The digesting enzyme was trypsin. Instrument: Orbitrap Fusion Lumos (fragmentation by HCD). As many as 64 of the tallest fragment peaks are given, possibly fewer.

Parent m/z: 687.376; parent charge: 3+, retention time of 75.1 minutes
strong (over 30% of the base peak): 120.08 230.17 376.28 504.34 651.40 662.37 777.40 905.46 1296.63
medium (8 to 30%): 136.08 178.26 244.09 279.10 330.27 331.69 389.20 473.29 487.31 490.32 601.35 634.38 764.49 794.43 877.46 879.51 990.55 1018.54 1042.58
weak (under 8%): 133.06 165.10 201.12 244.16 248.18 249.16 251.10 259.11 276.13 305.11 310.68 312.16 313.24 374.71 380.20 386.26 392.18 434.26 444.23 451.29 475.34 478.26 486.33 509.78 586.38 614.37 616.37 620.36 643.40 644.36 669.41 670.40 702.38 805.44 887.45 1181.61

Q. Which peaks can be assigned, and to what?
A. 120.08 (imm(F)); 136.08 (imm(Y)); 230.17 (whole tag); 244.09 (int DQ); 244.16 (y2-17^2); 251.10 (int YD-28); 276.13 (int FQ); 279.10 (int YD); 331.69 (b3^2); 376.28 (y1); 380.20 (b4-18^2); 389.20 (b4^2); 392.18 (int IYD); 434.26 (b2); 444.23 (b5-18^2); 486.33 (y2-18); 487.31 (y2-17); 504.34 (y2); 509.78 (b6^2); 634.38 (a3); 644.36 (b3-18); 651.40 (y3); 662.37 (b3); 764.49 (y4); 777.40 (b4); 877.46 (a5); 879.51 (y5); 887.45 (b5-18); 905.46 (b5); 990.55 (a6); 1018.54 (b6); 1042.58 (y6); 1181.61 (b7); 1296.63 (b8)

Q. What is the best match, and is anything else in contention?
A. [TMT6plex]-GFK[Succinyl]DQIYDIFQK[TMT6plex], fairly confident

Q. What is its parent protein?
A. RNA helicase (LOC100769812, A0A8C2LSK1), residues 191 to 202; number of other genes with the same peptide: 4.

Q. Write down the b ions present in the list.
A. b2, b3, b4, b5, b6, b7 and b8.

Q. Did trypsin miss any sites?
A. Count: 0.